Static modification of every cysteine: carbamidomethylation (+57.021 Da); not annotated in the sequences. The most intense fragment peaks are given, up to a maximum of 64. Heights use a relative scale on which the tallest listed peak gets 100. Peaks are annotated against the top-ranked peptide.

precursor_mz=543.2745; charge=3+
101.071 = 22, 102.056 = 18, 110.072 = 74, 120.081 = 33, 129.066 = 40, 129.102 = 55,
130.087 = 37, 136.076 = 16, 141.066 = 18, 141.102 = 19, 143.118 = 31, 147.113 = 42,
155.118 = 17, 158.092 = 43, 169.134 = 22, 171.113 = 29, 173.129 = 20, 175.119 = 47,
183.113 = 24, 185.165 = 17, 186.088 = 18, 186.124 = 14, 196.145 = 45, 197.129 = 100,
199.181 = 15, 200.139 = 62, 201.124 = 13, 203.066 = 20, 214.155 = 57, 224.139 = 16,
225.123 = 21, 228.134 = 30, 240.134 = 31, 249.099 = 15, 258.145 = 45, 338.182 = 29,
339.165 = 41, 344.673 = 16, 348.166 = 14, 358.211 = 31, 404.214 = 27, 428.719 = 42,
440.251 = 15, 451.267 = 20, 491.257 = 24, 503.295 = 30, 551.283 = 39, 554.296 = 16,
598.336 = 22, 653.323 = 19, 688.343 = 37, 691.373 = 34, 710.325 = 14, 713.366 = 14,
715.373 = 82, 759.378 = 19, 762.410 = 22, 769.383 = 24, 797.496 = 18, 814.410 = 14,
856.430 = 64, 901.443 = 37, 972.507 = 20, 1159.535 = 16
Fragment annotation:
mz,ion
147.113,y1
404.214,y4
551.283,y5
688.343,y6
344.673,y6++
759.378,y7
856.430,y8
428.719,y8++
1159.535,y11
129.102,y1-H2O
130.087,y1-NH3
258.145,y2-H2O
224.139,b2-H2O
225.123,b2-NH3
338.182,b3-H2O
339.165,b3-NH3
451.267,b4-H2O
653.323,b6-H2O
101.071,a1
214.155,a2
814.410,prec++
102.056,E immonium
110.072,H immonium
120.081,F immonium
Rank 1: QINLSDTPAHFGAEK
Confidence: secure, 99%
Lower-ranked matches: none in contention
Mods: none | Chemical formula: C71H110N20O24 | Matched intensity: 42% | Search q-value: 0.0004 | Protein match: Phosphomethylpyrimidine synthase (thiC, A0A177NC17) | Order not fixed by the main ion series: Q1-L4, S5-T7, G12-E14

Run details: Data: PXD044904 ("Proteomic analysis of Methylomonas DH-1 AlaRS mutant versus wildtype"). The sample comes from Methylomonas sp. The sample: strain: DH-1; material: cells; medium: nitrate mineral salts medium with 20% methane. The protein sample was treated with trypsin for digestion. Which instrument and fragmentation? Q Exactive Plus and HCD.